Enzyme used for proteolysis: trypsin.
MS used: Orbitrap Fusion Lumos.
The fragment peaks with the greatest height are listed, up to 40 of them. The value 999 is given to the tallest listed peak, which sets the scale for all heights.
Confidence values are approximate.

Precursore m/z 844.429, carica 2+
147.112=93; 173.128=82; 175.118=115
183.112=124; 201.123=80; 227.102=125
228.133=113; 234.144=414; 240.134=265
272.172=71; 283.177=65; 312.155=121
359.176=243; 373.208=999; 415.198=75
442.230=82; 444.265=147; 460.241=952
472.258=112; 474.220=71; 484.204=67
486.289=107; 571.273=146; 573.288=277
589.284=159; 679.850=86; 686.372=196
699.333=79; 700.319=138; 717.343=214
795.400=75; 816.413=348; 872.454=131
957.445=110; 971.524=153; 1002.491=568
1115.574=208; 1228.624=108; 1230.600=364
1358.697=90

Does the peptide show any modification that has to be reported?
Modifications to report: none.

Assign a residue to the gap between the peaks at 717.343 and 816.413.
The distance between the peaks is 99.070, which fits the residue mass of valine (V), 99.068.

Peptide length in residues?
14 residues long.

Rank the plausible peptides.
VTEKDIWVQEPESK (99%)

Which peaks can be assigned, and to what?
147.11 y1
234.14 y2
460.24 y4
589.28 y5
717.34 y6
816.41 y7
1002.49 y8
1115.57 y9
1230.60 y10
1358.70 y11
679.85 y11^2
201.12 b2
573.29 b5
686.37 b6
872.45 b7
971.52 b8
1228.62 b10
442.23 y4-18
571.27 y5-18
699.33 y6-18
700.32 y6-17
183.11 b2-18
312.16 b3-18
173.13 a2
227.10 internal EP
228.13 internal VQ
415.20 internal DIW
474.22 internal TEKD
484.20 internal QEPE

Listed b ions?
b2, b5, b6, b7, b8 and b10.

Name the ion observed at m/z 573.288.
m/z 573.288: b5, the first 5 residues (VTEKD), charge 1+.